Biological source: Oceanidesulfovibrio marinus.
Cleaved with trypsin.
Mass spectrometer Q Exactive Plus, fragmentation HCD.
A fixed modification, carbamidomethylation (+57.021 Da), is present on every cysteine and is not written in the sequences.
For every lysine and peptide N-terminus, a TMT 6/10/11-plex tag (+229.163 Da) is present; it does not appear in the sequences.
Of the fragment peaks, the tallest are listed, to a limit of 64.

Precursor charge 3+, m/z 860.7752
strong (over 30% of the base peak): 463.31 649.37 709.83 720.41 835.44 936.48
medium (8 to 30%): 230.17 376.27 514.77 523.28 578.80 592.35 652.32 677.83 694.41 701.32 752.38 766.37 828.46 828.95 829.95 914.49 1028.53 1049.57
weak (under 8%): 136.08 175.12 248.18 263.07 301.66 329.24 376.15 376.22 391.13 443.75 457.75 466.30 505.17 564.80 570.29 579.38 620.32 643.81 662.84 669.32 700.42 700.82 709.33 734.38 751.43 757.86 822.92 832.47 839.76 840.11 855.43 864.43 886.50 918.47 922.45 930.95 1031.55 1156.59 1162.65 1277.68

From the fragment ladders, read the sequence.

Precursor: m/z 860.7752; charge: 3+; neutral mass: 2579.304 Da.

y series from the C-terminal end, starting value H2O + H+ (19.018):
y1 376.27: +357.25 = K(+229.16)
y2 463.31: +87.04 = S
y3 592.35: +129.04 = E
y4 649.37: +57.02 = G
y5 720.41: +71.04 = A
y6 835.44: +115.03 = D
y7 936.48: +101.04 = T
y8 1049.57: +113.09 = L/I
y9 1162.65: +113.08 = L/I
y10 1277.68: +115.03 = D
Beyond the last y ion, up to the whole peptide (MH+): 1302.63 = residues not identified by this step

b series, read from the N-terminus, beginning at a proton (1.007):
b1 329.24: +328.23 = V with the terminal +229.16
b2 466.30: +137.06 = H
b3 579.38: +113.08 = L/I
b4 694.41: +115.03 = D
b5 751.43: +57.02 = G
b6 914.49: +163.06 = Y
b7 1028.53: +114.04 = N
b8 1156.59: +128.06 = Q

From b 1156.59, y 1277.68 and the neutral mass: 147.05 = M(+15.99)

For the matched peptide, VHLDGYNQM[Oxidation]DLLTDAGESK, the calculated mass is 2579.294 Da. Note that the steps do not separate L from I.

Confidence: 99%
Annotation: y1 +K (376.27) | y2 +S (463.31) | y3 +E (592.35) | y4 +G (649.37) | y5 +A (720.41) | y6 +D (835.44) | y7 +T (936.48) | y8 +L (1049.57) | y9 +L (1162.65) | y10 +D (1277.68) | b1 +V (329.24) | b2 +H (466.30) | b3 +L (579.38) | b4 +D (694.41) | b5 +G (751.43) | b5++ (376.22) | b6 +Y (914.49) | b6++ (457.75) | b7 +N (1028.53) | b7++ (514.77) | b8 +Q (1156.59) | b8++ (578.80) | b9++ +M[Oxidation] (652.32) | b10++ +D (709.83) | b11++ +L (766.37) | b12++ +L (822.92) | b14++ +TD (930.95) | y7-H2O (918.47) | y8-H2O (1031.55) | b8-NH3++ (570.29) | b9-NH3++ (643.81) | b10-H2O++ (700.82) | b10-NH3++ (701.32) | b11-NH3++ (757.86) | b13-H2O++ (864.43) | b14-NH3++ (922.45) | a6 (886.50) | internal M[Oxidation]D (263.07) | internal M[Oxidation]DL (376.15) | internal QM[Oxidation]D (391.13) | internal NQM[Oxidation]D (505.17) | immonium Y (136.08) | intact tag (230.17)